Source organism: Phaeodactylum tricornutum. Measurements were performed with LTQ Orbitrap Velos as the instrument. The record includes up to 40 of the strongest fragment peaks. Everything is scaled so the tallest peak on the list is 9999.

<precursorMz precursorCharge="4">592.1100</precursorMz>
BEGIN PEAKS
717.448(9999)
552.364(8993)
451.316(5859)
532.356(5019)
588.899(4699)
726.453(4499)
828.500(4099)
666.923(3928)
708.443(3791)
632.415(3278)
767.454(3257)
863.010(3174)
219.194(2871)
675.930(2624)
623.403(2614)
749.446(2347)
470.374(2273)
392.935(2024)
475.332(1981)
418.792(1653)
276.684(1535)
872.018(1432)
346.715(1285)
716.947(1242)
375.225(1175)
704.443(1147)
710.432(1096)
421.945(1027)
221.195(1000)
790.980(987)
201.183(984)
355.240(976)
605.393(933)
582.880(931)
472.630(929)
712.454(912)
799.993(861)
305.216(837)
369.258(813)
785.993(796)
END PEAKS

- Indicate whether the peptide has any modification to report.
  Yes, namely an iTRAQ 8-plex tag on the N-terminus, an iTRAQ 8-plex tag on K1 and an iTRAQ 8-plex tag on K14.

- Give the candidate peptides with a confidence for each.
  1. (itraq8)-K(itraq8)VLNLSSTFGSATK(itraq8): very high, 99%

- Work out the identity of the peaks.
  y1 at 451.32, y2 at 552.36, y2 2+ at 276.68, y3 at 623.40, y4 at 710.43, y5 at 767.45, b1 2+ at 369.26, b2 2+ at 418.79, b3 2+ at 475.33, b4 2+ at 532.36, b5 2+ at 588.90, b6 2+ at 632.42, b7 2+ at 675.93, b8 2+ at 726.45, b9 2+ at 799.99, b10 2+ at 828.50, b11 2+ at 872.02, y3-H2O at 605.39, y4-H2O 2+ at 346.72, y5-H2O at 749.45, y5-H2O 2+ at 375.23, b7-H2O 2+ at 666.92, b8-H2O 2+ at 717.45, b9-H2O 2+ at 790.98, b11-H2O 2+ at 863.01, tag ion at 305.22

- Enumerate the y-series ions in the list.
  y1, y2, y3, y4 and y5.

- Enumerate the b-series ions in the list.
  b1, b2, b3, b4, b5, b6, b7, b8, b9, b10 and b11.